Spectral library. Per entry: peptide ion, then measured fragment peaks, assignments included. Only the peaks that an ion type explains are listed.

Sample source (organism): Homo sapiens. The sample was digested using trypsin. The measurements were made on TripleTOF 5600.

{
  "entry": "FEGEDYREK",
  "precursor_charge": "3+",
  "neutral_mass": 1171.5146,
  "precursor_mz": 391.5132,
  "peak_list": [[84.081, 36, "imm. K-NH3"], [102.056, 26, "imm. E"], [120.082, 94, "imm. F"], [129.102, 49, "y(1)-H2O+"], [136.075, 27, "imm. Y"], [147.112, 20, "y(1)+"], [249.124, 57, "a(2)+"], [277.118, 32, "b(2)+"], [298.164, 37, "y(4)++"], [355.672, 21, "y(5)++"], [420.204, 18, "y(6)++"], [448.713, 100, "y(7)++"], [504.223, 39, "y(8)-H2O++"], [513.220, 18, "y(8)++"], [578.215, 22, "b(5)+"], [595.323, 30, "y(4)+"], [710.339, 21, "y(5)+"]]
}
Estimated confidence: confident, 99%

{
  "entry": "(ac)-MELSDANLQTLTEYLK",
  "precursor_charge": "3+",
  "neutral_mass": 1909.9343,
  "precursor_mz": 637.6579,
  "peak_list": [[84.043, 13, "imm. E-H2O"], [86.094, 31, "imm. L/I"], [104.050, 22, "imm. M"], [146.061, 44, "a(1)+"], [174.057, 59, "b(1)+"], [260.197, 19, "y(2)+"], [274.104, 19, "int. SDA"], [303.102, 100, "b(2)+"], [388.149, 22, "int. SDAN"], [416.190, 38, "b(3)+"], [423.255, 27, "y(3)+"], [534.299, 14, "y(4)-H2O+"], [552.307, 15, "y(4)+"], [653.361, 88, "y(5)+"], [689.285, 10, "b(6)+"], [739.384, 10, "y(13)-H2O++"], [766.428, 34, "y(6)+"], [867.472, 91, "y(7)+"], [995.536, 32, "y(8)+"], [1108.618, 14, "y(9)+"], [1495.764, 13, "y(13)+"]]
}
Estimated confidence: confident, 99%

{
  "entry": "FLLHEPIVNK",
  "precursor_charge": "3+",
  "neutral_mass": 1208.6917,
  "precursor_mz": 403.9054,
  "peak_list": [[110.070, 10, "imm. H"], [120.079, 70, "imm. F"], [147.113, 6, "y(1)+"], [223.157, 5, "int. LH-CO"], [233.165, 45, "a(2)+"], [244.129, 6, "y(2)-NH3+"], [251.152, 34, "int. LH"], [261.155, 32, "b(2)+"], [285.683, 11, "y(5)++"], [320.680, 6, "b(5)++"], [360.228, 28, "y(3)+"], [418.737, 38, "y(7)++"], [466.276, 7, "b(8)-H2O++"], [475.282, 100, "b(8)++"], [477.245, 6, "int. LHEP"], [493.293, 8, "b(4)-H2O+"], [522.820, 8, "y(9)-H2O++"], [531.824, 42, "y(9)++"], [570.371, 47, "y(5)+"], [699.401, 18, "y(6)+"], [836.466, 5, "y(7)+"]]
}
Estimated confidence: confident, 99%